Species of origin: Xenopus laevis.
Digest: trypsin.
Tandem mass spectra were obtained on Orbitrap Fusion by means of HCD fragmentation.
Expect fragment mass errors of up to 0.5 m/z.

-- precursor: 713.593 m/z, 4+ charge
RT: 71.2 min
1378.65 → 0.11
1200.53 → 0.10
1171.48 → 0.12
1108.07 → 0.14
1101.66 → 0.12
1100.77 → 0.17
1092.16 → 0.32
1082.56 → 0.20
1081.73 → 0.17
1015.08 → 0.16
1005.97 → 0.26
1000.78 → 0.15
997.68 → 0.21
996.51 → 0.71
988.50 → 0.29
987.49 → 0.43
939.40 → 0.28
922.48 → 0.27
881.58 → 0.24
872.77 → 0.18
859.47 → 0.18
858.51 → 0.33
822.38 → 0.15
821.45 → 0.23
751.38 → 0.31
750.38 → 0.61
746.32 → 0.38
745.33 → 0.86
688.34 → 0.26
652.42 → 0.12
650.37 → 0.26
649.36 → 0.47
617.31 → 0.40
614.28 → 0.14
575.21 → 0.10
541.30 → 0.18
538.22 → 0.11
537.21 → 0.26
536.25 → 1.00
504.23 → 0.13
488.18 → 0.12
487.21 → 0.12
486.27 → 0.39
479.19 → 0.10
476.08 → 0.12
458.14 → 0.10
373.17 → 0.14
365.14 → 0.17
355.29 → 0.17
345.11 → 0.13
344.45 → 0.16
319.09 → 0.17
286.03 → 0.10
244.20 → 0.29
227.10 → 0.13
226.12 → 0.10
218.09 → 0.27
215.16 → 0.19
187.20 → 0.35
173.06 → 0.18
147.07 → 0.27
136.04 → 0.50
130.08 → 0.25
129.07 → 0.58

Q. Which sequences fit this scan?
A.
1. KLLMMAGIDDCYTSARGCTATLGNFAK	0.99

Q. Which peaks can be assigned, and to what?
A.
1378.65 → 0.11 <y14-H2O>
1200.53 → 0.10 <?>
1171.48 → 0.12 <?>
1108.07 → 0.14 <?>
1101.66 → 0.12 <?>
1100.77 → 0.17 <?>
1092.16 → 0.32 <?>
1082.56 → 0.20 <y11 or y21++>
1081.73 → 0.17 <?>
1015.08 → 0.16 <?>
1005.97 → 0.26 <?>
1000.78 → 0.15 <?>
997.68 → 0.21 <?>
996.51 → 0.71 <?>
988.50 → 0.29 <?>
987.49 → 0.43 <?>
939.40 → 0.28 <?>
922.48 → 0.27 <y9>
881.58 → 0.24 <?>
872.77 → 0.18 <?>
859.47 → 0.18 <b8 isotope>
858.51 → 0.33 <b8>
822.38 → 0.15 <y8 isotope>
821.45 → 0.23 <y8>
751.38 → 0.31 <y7 isotope>
750.38 → 0.61 <y7>
746.32 → 0.38 <b7 isotope>
745.33 → 0.86 <b7>
688.34 → 0.26 <b6>
652.42 → 0.12 <?>
650.37 → 0.26 <y6 isotope>
649.36 → 0.47 <y6>
617.31 → 0.40 <b5>
614.28 → 0.14 <?>
575.21 → 0.10 <?>
541.30 → 0.18 <?>
538.22 → 0.11 <?>
537.21 → 0.26 <y5 isotope>
536.25 → 1.00 <y5>
504.23 → 0.13 <?>
488.18 → 0.12 <?>
487.21 → 0.12 <?>
486.27 → 0.39 <b4>
479.19 → 0.10 <y4>
476.08 → 0.12 <?>
458.14 → 0.10 <?>
373.17 → 0.14 <b7++>
365.14 → 0.17 <y3>
355.29 → 0.17 <b3>
345.11 → 0.13 <b6++>
344.45 → 0.16 <?>
319.09 → 0.17 <?>
286.03 → 0.10 <?>
244.20 → 0.29 <?>
227.10 → 0.13 <?>
226.12 → 0.10 <?>
218.09 → 0.27 <y2>
215.16 → 0.19 <?>
187.20 → 0.35 <?>
173.06 → 0.18 <?>
147.07 → 0.27 <y1>
136.04 → 0.50 <imm(Y)>
130.08 → 0.25 <?>
129.07 → 0.58 <y1-H2O>

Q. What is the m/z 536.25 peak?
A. mz=536.25; ion=y5; description=the last 5 residues (GNFAK), charge 1+

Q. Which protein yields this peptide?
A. Small ribosomal subunit protein uS5 (LOC100037089, A2BDB1), residues 204 to 230; number of other genes with the same peptide: 2.